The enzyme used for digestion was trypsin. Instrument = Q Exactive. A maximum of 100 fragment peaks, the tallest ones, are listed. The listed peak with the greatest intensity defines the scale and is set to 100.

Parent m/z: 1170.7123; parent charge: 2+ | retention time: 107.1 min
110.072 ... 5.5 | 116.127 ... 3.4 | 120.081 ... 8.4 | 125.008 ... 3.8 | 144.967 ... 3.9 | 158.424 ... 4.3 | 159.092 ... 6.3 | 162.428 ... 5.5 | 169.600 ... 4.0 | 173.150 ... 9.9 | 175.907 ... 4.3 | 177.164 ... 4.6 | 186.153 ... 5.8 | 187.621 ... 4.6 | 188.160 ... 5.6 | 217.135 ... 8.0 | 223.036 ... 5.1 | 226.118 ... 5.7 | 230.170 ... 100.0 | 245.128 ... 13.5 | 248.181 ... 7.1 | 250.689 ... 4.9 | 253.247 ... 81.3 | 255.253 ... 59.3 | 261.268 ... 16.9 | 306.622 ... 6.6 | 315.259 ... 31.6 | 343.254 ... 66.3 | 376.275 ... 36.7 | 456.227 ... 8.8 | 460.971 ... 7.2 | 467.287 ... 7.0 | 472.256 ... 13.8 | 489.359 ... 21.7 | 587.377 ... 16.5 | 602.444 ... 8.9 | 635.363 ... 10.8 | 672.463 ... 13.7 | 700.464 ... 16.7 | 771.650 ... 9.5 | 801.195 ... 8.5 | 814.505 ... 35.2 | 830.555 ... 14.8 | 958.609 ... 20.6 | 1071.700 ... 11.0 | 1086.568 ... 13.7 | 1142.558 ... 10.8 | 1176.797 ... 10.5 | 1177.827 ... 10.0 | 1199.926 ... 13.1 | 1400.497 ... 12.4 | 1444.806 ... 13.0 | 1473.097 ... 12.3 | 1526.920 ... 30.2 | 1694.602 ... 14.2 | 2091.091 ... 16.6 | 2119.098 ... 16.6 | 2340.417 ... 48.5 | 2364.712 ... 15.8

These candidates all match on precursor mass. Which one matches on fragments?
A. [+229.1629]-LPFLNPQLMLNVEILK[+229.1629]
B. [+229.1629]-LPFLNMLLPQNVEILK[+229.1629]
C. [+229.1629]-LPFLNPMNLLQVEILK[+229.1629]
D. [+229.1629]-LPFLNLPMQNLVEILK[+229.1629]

C ([+229.1629]-LPFLNPMNLLQVEILK[+229.1629]). Number of matched b and y ions: 9 for A, 9 for B, 11 for C and 9 for D.

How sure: 99%
Peak identities:
* 120.081 = Imm-F
* 230.170 = tag ion
* 315.259 = a1
* 343.254 = b1
* 376.275 = y1
* 456.227 = int. LNPM
* 472.256 = int. PFLN
* 489.359 = y2
* 587.377 = b3
* 602.444 = y3
* 672.463 = a4
* 700.464 = b4
* 814.505 = b5
* 830.555 = y5
* 958.609 = y6
* 1071.700 = y7
* 1526.920 = y11
* 2340.417 = prec